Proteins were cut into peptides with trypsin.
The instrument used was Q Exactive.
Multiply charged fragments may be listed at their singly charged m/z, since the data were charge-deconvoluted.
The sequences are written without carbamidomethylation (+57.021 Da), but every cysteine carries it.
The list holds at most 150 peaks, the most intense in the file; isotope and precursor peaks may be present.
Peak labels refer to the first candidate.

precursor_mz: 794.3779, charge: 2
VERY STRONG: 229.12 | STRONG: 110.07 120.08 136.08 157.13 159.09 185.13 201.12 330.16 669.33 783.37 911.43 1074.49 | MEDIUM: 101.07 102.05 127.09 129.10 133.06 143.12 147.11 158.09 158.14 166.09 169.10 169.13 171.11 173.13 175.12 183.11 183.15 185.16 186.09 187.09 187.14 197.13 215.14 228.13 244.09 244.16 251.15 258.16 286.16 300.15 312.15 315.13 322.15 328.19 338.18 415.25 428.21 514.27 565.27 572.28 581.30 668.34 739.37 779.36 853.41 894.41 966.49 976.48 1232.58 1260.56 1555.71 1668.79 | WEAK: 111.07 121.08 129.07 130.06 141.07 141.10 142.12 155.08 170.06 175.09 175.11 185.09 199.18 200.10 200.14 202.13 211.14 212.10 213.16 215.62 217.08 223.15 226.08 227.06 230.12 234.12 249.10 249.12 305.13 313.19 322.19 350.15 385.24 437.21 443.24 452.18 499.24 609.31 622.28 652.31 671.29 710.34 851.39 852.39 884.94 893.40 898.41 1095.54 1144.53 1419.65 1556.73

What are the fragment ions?
| m/z | ion |
|---|---|
| 175.12 | y1 |
| 338.18 | y2 |
| 572.28 | y4 |
| 669.33 | y5 |
| 783.37 | y6 |
| 911.43 | y7 |
| 1074.49 | y8 |
| 1260.56 | y9 |
| 229.12 | b2 |
| 328.19 | b3 |
| 514.27 | b4 |
| 158.09 | y1-NH3 |
| 652.31 | y5-NH3 |
| 894.41 | y7-NH3 |
| 622.28 | y9-NH3++ |
| 1232.58 | b10-H2O |
| 201.12 | a2 |
| 185.09 | PS internal |
| 212.10 | NP internal |
| 258.16 | VW-CO internal |
| 286.16 | VW internal |
| 322.15 | WY-CO internal |
| 350.15 | WY internal |
| 101.07 | imm Q |
| 102.05 | imm E |
| 120.08 | imm F |
| 136.08 | imm Y |
| 159.09 | imm W |
| 121.08 | imm F iso1 |
| 202.13 | a2 iso1 |
| 230.12 | b2 iso1 |

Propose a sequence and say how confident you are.
VEVWYQNPSFYR - 90%